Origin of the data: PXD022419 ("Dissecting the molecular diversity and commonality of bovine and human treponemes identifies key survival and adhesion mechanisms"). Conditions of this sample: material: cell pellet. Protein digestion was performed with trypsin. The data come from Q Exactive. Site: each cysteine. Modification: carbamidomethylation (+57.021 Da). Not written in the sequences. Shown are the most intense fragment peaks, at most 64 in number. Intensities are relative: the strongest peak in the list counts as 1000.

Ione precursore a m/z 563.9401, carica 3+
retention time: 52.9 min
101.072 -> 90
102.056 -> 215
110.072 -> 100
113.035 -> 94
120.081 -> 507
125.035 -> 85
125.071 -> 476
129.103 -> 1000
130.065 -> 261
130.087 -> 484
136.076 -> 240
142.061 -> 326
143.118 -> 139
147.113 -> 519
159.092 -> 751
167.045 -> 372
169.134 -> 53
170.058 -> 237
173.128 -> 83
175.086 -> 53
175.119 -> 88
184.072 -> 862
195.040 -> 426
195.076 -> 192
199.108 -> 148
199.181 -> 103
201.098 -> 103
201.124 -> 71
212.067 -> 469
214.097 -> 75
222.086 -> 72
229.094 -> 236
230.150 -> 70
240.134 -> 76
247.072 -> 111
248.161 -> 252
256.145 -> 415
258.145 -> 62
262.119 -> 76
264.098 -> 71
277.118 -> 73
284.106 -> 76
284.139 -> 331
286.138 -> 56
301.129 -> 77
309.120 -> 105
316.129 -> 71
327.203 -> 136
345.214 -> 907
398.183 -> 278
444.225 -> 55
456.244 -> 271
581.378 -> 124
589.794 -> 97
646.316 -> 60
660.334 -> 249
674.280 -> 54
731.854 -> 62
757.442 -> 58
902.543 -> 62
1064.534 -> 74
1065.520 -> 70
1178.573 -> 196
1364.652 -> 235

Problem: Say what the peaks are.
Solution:
  147.113 y1 +K
  248.161 y2 +T
  345.214 y3 +P
  660.334 y5 +WE
  1064.534 y8 +FEK
  1178.573 y9 +N
  589.794 y9++
  1364.652 y10 +W
  229.094 b2 +NN
  129.103 y1-H2O
  130.087 y1-NH3
  230.150 y2-H2O
  327.203 y3-H2O
  456.244 y4-H2O
  212.067 b2-NH3
  309.120 b3-NH3
  201.098 a2
  199.108 internal PT
  240.134 internal EK-H2O
  256.145 internal PW-CO
  258.145 internal EK
  262.119 internal NF
  277.118 internal FE
  284.139 internal PW
  301.129 internal WN
  316.129 internal WE
  398.183 internal NPW
  444.225 internal EKW
  102.056 imm. E
  120.081 imm. F
  159.092 imm. W

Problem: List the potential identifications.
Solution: NNPWNFEKWEPTK
Confidence: near certain, 99%
Alternatives: n/a

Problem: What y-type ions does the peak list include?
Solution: y1, y2, y3, y5, y8, y9 and y10.

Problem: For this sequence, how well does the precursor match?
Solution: The mass error is +2.2 ppm, as the calculated m/z is 563.9388.

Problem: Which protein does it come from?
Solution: Na+/H+ antiporter NhaC family protein (FUT82_14075, A0A0B7GU70, Treponema phagedenis), residues 439 to 451.